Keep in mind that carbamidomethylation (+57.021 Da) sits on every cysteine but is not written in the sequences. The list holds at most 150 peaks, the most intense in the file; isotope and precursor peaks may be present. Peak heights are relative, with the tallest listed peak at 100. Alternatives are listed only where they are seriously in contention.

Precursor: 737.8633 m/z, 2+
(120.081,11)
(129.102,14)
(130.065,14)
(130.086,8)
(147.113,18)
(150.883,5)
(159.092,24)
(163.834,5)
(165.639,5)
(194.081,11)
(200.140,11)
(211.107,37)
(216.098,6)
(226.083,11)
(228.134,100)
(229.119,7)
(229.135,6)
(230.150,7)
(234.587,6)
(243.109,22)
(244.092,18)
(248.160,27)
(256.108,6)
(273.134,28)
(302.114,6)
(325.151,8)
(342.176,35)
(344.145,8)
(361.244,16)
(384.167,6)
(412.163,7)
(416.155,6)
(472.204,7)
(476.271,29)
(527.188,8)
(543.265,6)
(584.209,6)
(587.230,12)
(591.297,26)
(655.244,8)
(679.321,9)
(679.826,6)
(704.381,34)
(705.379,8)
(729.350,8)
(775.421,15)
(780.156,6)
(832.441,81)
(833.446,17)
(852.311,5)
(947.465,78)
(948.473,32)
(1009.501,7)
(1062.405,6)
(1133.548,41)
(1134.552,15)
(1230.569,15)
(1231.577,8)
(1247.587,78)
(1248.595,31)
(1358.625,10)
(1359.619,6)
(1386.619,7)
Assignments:
| m/z | ion |
|---|---|
| 129.102 | y1-H2O |
| 130.086 | y1-NH3 |
| 147.113 | y1 |
| 159.092 | immonium W |
| 200.140 | a2 |
| 211.107 | b2-NH3 |
| 228.134 | b2 |
| 229.119 | int LD |
| 229.135 | b2 iso1 |
| 230.150 | y2-H2O |
| 243.109 | int QN |
| 244.092 | int DGA |
| 248.160 | y2 |
| 302.114 | int WD |
| 325.151 | b3-NH3 |
| 342.176 | b3 |
| 344.145 | int LDD |
| 361.244 | y3 |
| 416.155 | int NWD |
| 476.271 | y4 |
| 591.297 | y5 |
| 679.321 | y12-H2O++ |
| 679.826 | y12-H2O++ iso1 |
| 704.381 | y6 |
| 705.379 | y6 iso1 |
| 729.350 | precursor-NH3++ |
| 775.421 | y7 |
| 832.441 | y8 |
| 833.446 | y8 iso1 |
| 947.465 | y9 |
| 948.473 | y9 iso1 |
| 1133.548 | y10 |
| 1134.552 | y10 iso1 |
| 1230.569 | y11-NH3 |
| 1231.577 | y11-NH3 iso1 |
| 1247.587 | y11 |
| 1248.595 | y11 iso1 |
| 1358.625 | y12-NH3 |
| 1359.619 | y12-NH3 iso1 |
Ranked matches: {"VQNWDGALDDLTK": "99%"}
Mods: none
Molecular formula: C64H99N17O23
Share of listed intensity explained: 82%
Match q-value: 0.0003
Organism: Trichoplusia ni
Termini: one end was not made by the enzyme
Residues whose order the peaks leave open: V1-Q2

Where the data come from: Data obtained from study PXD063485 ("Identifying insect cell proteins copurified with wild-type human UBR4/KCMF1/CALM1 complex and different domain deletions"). Taxonomy: Trichoplusia ni. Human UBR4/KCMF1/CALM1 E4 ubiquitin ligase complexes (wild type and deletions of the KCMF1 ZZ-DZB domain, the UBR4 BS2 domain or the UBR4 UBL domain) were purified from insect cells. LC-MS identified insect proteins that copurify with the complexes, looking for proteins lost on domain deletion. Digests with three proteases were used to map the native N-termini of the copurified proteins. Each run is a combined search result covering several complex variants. Proteolysis was carried out with trypsin. The fragmentation method was HCD, and the measurements were made on Orbitrap Exploris 480.